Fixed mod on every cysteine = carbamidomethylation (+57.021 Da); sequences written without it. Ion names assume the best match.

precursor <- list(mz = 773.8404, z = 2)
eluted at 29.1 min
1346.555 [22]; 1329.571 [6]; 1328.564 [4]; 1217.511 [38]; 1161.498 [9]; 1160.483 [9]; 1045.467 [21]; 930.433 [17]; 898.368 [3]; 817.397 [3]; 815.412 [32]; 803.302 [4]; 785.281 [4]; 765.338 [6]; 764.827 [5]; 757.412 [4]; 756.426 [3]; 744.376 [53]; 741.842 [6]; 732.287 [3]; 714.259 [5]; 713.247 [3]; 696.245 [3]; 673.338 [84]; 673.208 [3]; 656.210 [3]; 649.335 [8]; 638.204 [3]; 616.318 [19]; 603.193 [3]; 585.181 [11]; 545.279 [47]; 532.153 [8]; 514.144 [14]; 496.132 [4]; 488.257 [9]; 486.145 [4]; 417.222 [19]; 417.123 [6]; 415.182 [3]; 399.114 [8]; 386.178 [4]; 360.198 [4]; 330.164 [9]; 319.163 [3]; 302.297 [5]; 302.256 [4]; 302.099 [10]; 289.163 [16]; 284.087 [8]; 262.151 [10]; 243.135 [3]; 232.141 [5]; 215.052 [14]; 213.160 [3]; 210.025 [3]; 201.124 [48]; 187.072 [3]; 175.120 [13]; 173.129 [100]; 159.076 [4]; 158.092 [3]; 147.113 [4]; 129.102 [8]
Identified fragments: 175.120 y1 +R, 232.141 y2 +G, 289.163 y3 +G, 360.198 y4 +A, 417.222 y5 +G, 488.257 y6 +A, 545.279 y7 +G, 616.318 y8 +A, 673.338 y9 +G, 744.376 y10 +A, 815.412 y11 +A, 930.433 y12 +D, 1045.467 y13 +D, 1160.483 y14 +D, 1217.511 y15 +G, 1346.555 y16 +E, 201.124 b2 +SI, 330.164 b3 +E, 803.302 b8, 158.092 y1-NH3, 1328.564 y16-H2O, 714.259 b7-H2O, 173.129 a2, 764.827 precursor-H2O^2+, 765.338 precursor-NH3^2+, 159.076 internal EG-CO, 187.072 internal EG, 243.135 internal IE, 284.087 internal EGD-H2O, 302.099 internal EGD, 415.182 internal IEGD, 417.123 internal EGDD, 1329.571 y16-H2O isotope
Best candidate: SIEGDDDAAGAGAGAGGR
Conf.: confident
Elemental formula: C59H95N21O28 | Precursor mass error: +0.5 ppm | Bonds covered: 16 of 17 | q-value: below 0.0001 | Protein match: Similar to fat-free protein (Esi_0069_0043, D8LRL8) | Location: 758-775 | Neutral mass: 1545.666 Da | Order not fixed by the main ion series: S1-I2

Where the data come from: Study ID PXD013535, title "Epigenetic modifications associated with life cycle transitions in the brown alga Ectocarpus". The origin of the sample is Ectocarpus siliculosus. The sample: strain: Ec32; material: histones from isolated nuclei; extract: acid-extracted histones, SDS-PAGE gel band, protease digest. The peptides come from proteins digested with trypsin. Acquisition: HCD on Q Exactive HF-X.